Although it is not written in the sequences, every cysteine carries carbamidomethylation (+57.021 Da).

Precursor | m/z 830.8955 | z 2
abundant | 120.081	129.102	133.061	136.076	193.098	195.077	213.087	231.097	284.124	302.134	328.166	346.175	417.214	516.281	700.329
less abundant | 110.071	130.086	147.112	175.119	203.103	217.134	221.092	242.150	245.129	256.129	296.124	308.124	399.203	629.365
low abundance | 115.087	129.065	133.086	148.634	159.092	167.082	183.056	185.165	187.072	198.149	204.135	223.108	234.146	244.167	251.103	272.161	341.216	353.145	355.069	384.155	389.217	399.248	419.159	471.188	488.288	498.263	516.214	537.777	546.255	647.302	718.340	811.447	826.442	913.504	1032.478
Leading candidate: (fo)-TTAPFTAVIQSYGYN (90%)
PTMs: formylation on the N-terminus
Formula: C76H109N17O25
Backbone bonds with an ion: 9 of 14
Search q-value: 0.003
Measured neutral mass: 1659.776 Da
Order not shown by the fragments: T1-T2, P4-F5, V8-S11
Fragment ions: 120.081: immonium F; 133.061: y1; 136.076: immonium Y; 193.098: internal YG-CO; 203.103: a2; 213.087: b2-H2O; 217.134: internal PF-CO; 221.092: internal YG; 223.108: internal SY-CO; 231.097: b2; 242.150: internal IQ; 245.129: internal PF; 251.103: internal SY; 272.161: internal TAV; 284.124: b3-H2O; 296.124: y2; 302.134: b3; 308.124: internal SYG; 328.166: internal PFT-H2O; 341.216: internal VIQ; 346.175: internal PFT; 353.145: y3; 384.155: internal YGY; 417.214: internal TAPF; 471.188: internal SYGY; 516.214: y4; 516.281: internal PFTAV; 546.255: b5; 629.365: internal PFTAVI; 647.302: b6; 700.329: b7-H2O; 718.340: b7

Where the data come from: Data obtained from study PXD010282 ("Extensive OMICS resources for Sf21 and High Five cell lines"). The study's record names Spodoptera frugiperda and Trichoplusia ni. Sample conditions: strain: Sf21; material: cells; extract: tryptic peptides, high pH reversed-phase prefractionated; method: MaxQuant Andromeda peak list, HCD FTMS. Protease for the digest: trypsin. Note that fragments of known charge are reported as if singly charged.